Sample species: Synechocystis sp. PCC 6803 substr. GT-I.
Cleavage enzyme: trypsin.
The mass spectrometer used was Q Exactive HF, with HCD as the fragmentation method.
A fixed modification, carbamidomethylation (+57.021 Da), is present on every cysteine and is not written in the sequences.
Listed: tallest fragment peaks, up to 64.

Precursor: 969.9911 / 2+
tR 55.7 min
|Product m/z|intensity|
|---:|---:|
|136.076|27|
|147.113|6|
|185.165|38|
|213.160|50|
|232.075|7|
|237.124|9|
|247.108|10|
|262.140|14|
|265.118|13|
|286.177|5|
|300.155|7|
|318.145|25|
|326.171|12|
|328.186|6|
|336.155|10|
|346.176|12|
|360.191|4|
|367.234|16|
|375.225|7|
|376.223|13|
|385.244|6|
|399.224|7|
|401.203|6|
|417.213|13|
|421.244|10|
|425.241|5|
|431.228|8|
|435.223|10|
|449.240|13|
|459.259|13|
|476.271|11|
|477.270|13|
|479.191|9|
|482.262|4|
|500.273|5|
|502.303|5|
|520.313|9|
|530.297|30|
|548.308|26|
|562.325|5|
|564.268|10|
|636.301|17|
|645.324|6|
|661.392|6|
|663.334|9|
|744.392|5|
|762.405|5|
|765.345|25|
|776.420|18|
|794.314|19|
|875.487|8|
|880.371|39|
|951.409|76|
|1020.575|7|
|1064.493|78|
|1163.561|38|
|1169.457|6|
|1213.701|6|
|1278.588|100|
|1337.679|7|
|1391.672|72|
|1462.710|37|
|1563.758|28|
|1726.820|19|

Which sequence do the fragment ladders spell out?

For precursor m/z 969.9911 and charge 2+: neutral mass 1937.968 Da.

The y-ion series, read from the C-terminus, with a start of 19.018 (water plus a proton):
y1 147.113: +128.095 = K
y2 262.140: +115.027 = D
y3 375.225: +113.085 = L/I
y4 476.271: +101.046 = T
y5 636.301: +160.030 = C(+57.02)
y6 765.345: +129.044 = E
y7 880.371: +115.026 = D
y8 951.409: +71.038 = A
y9 1064.493: +113.084 = L/I
y10 1163.561: +99.068 = V
y11 1278.588: +115.027 = D
y12 1391.672: +113.084 = L/I
y13 1462.710: +71.038 = A
y14 1563.758: +101.048 = T
y15 1726.820: +163.062 = Y
Difference between MH+ and the last y ion: 212.15 = a gap that may be L/I + V (this step gives no order)

The b series is read from the N-terminus and starts from a proton (1.007):
b2 213.160: +212.153 = a gap that may be L/I + V (this step gives no order)
b3 376.223: +163.063 = Y
b4 477.270: +101.047 = T
b5 548.308: +71.038 = A
b6 661.392: +113.084 = L/I
b7 776.420: +115.028 = D
b8 875.487: +99.067 = V

These singly charged ions give only part of the sequence: [gap 212.153]YTALDVLADECTLDK. L stands for leucine or isoleucine, which have the same mass.

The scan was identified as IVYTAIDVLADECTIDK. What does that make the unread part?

IV weighs 212.152, for the gap of 212.153.
Calculated mass 1937.966 Da; observed 1937.968 Da.

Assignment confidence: confident
Interpreted peaks: 136.076 = immonium Y; 147.113 = y(1); 185.165 = a(2); 213.160 = b(2); 237.124 = YT-CO internal; 247.108 = YT-H2O internal; 262.140 = y(2); 265.118 = YT internal; 286.177 = TAI internal; 300.155 = AID internal; 318.145 = YTA-H2O internal; 328.186 = IDV internal; 336.155 = YTA internal; 375.225 = y(3); 376.223 = b(3); 399.224 = AIDV internal; 401.203 = TAID internal; 435.223 = VYTA internal; 449.240 = YTAI internal; 459.259 = b(4)-H2O; 476.271 = y(4); 477.270 = b(4); 520.313 = a(5); 530.297 = b(5)-H2O; 548.308 = b(5); 636.301 = y(5); 661.392 = b(6); 765.345 = y(6); 776.420 = b(7); 875.487 = b(8); 880.371 = y(7); 951.409 = y(8); 1064.493 = y(9); 1163.561 = y(10); 1278.588 = y(11); 1391.672 = y(12); 1462.710 = y(13); 1563.758 = y(14); 1726.820 = y(15)